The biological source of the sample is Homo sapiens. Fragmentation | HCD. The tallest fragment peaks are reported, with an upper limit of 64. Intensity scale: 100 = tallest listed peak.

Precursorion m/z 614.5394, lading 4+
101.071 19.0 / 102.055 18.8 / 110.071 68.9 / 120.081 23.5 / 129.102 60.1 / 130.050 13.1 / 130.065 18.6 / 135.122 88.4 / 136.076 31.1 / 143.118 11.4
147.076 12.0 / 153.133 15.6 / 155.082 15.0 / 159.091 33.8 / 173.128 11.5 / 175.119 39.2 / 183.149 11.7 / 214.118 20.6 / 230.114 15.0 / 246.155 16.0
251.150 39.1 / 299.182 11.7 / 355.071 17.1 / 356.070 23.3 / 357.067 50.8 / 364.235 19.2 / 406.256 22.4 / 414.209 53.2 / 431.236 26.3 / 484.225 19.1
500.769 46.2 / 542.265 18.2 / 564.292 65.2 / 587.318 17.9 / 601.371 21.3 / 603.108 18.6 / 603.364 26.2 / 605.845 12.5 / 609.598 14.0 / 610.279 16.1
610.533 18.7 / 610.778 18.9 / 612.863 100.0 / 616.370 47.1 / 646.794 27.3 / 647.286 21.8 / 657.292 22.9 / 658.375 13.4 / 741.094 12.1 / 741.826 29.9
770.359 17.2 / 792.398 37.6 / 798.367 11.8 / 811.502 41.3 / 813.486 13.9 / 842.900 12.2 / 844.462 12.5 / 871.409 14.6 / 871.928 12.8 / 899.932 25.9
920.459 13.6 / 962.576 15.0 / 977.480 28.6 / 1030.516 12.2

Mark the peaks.
147.076 (y1), 792.398 (y7), 920.459 (y8), 977.480 (y9), 842.900 (y15²⁺), 871.409 (y16²⁺), 899.932 (y17²⁺), 299.182 (b3), 414.209 (b4), 542.265 (b5), 657.292 (b6), 646.794 (b13²⁺), 770.359 (b22³⁺), 130.050 (y1-NH3), 610.279 (precursor-NH3⁴⁺), 101.071 (imm. Q), 110.071 (imm. H), 120.081 (imm. F), 159.091 (imm. W), 610.533 (precursor-NH3⁴⁺ 13C)

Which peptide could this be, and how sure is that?
1. RAADQN[Deamidated]GGGGRHNWGQGFRLGDQ (0.98)

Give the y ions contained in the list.
y1, y7, y8, y9, y15, y16 and y17.

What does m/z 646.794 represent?
Peak at m/z 646.794, assigned b13²⁺: the first 13 residues (RAADQNGGGGRHN), charge 2+.

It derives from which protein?
Derlin-1 (DERL1, Q9BUN8), residues 229 to 251.